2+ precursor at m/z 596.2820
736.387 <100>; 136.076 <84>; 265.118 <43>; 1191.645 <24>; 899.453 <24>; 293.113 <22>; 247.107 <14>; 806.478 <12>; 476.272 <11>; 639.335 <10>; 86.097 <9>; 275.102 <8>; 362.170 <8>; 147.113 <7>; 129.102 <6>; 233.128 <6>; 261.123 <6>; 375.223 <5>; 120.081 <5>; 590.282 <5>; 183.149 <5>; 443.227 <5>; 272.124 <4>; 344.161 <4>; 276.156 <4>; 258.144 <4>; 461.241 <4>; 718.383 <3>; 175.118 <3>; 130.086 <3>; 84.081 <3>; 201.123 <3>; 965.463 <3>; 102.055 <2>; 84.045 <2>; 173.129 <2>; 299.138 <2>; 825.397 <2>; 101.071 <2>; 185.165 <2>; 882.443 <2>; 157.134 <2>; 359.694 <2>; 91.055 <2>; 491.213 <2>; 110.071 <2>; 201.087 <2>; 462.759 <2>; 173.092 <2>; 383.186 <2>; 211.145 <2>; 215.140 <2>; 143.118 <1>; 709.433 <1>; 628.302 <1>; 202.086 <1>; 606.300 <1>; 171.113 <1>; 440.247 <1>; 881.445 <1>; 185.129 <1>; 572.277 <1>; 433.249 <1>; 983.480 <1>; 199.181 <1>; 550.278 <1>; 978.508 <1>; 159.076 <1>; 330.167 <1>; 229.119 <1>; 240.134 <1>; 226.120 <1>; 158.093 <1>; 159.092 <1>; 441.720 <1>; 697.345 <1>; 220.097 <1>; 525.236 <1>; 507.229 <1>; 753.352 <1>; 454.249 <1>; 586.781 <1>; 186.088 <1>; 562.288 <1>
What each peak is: 84.045 -> imm E-H2O, 84.081 -> imm K-NH3, 102.055 -> a1, 129.102 -> y1-H2O, 130.086 -> y1-NH3, 136.076 -> imm Y, 147.113 -> y1, 173.129 -> int TV-CO, 201.123 -> int TV, 229.119 -> int VE, 233.128 -> int YP-CO, 258.144 -> y2-H2O, 261.123 -> int YP, 265.118 -> a2, 275.102 -> b2-H2O, 276.156 -> y2, 293.113 -> b2, 330.167 -> int TVE, 344.161 -> int PYT-H2O, 359.694 -> y6-H2O²⁺, 362.170 -> int PYT, 375.223 -> y3, 441.720 -> y7-NH3²⁺, 461.241 -> int PYTV, 476.272 -> y4, 525.236 -> int YPYT, 590.282 -> int PYTVE, 639.335 -> y5, 718.383 -> y6-H2O, 736.387 -> y6, 881.445 -> y7-H2O, 899.453 -> y7
Interpretation: EYYPYTVEK - 0.99
Mods: none; Molecular formula: C57H78N10O18; Precursor mass error: -0.1 ppm; Bond coverage: 7 of 8; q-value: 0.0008

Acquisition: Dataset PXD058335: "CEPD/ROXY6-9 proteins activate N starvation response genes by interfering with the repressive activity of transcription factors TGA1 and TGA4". The sample was prepared from Arabidopsis thaliana. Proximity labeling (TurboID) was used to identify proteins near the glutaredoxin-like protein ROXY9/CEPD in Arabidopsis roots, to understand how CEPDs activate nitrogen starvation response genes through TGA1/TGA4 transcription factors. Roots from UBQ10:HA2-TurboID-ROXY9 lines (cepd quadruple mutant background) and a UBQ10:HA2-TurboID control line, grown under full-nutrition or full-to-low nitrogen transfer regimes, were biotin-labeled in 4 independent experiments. Conditions of this sample: strain: Col-0; material: root; treatment: biotin 150 µM, 1 h; extract: streptavidin pull-down of biotinylated proteins. The protease used was trypsin. Instrument | Q Exactive HF. Fragments with a clear isotope pattern were recalculated as singly charged ions.